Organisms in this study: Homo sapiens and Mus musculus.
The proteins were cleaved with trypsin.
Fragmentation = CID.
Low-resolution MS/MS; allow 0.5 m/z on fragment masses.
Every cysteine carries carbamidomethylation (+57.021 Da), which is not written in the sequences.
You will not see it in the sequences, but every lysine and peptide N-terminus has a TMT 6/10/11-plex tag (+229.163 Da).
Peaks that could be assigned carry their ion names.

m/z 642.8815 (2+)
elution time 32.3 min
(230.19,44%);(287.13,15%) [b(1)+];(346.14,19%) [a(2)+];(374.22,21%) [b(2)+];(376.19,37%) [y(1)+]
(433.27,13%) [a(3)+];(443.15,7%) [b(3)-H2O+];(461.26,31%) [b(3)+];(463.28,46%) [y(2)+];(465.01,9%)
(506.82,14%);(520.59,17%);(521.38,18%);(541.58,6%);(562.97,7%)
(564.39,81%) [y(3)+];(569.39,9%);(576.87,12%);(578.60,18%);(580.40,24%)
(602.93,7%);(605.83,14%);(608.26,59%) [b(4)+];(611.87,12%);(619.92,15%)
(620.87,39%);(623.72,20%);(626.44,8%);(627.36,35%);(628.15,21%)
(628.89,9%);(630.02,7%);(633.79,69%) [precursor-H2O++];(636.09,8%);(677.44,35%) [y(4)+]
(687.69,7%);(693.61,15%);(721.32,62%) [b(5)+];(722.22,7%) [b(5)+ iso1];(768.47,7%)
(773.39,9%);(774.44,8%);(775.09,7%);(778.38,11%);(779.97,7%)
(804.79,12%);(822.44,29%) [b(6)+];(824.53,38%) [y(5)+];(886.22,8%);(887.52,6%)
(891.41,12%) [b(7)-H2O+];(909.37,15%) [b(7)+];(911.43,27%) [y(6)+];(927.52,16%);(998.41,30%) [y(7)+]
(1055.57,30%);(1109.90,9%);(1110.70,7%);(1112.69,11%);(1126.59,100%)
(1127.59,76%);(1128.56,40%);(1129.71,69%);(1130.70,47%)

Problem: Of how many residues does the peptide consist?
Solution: It contains 8 residues.

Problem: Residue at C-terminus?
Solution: K (lysine).

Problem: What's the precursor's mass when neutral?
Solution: The neutral mass is 1283.748 Da, from (m/z − 1.00728) × 2.

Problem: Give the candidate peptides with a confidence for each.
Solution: GSSFLTSK
P(correct): 0.99

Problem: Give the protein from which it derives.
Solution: DmX-like protein 1 (Dmxl1, Q6PNC0, Mus musculus), residues 1894 to 1901.

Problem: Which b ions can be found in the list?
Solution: b1, b2, b3, b4, b5, b6 and b7.

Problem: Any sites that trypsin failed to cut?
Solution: It has none.

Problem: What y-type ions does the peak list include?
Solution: y1, y2, y3, y4, y5, y6 and y7.